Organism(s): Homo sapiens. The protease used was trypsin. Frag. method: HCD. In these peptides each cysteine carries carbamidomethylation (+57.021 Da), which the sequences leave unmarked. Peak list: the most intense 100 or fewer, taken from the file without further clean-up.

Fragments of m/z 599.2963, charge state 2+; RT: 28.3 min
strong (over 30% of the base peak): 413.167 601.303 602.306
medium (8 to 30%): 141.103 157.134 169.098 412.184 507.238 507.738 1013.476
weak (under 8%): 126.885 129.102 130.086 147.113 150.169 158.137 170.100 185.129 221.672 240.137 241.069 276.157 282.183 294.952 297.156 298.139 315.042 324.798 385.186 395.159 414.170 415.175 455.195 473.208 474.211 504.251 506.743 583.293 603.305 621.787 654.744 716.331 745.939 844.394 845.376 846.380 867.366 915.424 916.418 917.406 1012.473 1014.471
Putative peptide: ALPAQ(deam)DPPMEK
Confidence: 0.99
Mods: deamidation on Q5; Bond coverage: 8 of 10; Protein's organism: Homo sapiens; Measured neutral mass: 1196.578 Da; Order not fixed by the main ion series: A1-L2, P8-M9
Fragment annotation: 129.102 y1-H2O, 130.086 y1-NH3, 141.103 int(PA-CO), 147.113 y1, 157.134 a2, 158.137 a2 13C, 169.098 int(PA), 170.100 int(PA) 13C, 185.129 b2, 276.157 y2, 282.183 b3, 298.139 int(PAQ(deam)), 413.167 int(PAQ(deam)D), 414.170 int(PAQ(deam)D) 13C, 415.175 int(PAQ(deam)D) 13C2, 455.195 int(PPME), 504.251 y4, 507.238 y9²⁺, 507.738 y9²⁺ 13C, 583.293 y5-H2O, 601.303 y5, 602.306 y5 13C, 603.305 y5 13C2, 716.331 y6, 845.376 y7, 846.380 y7 13C, 916.418 y8, 1013.476 y9, 1014.471 y9 13C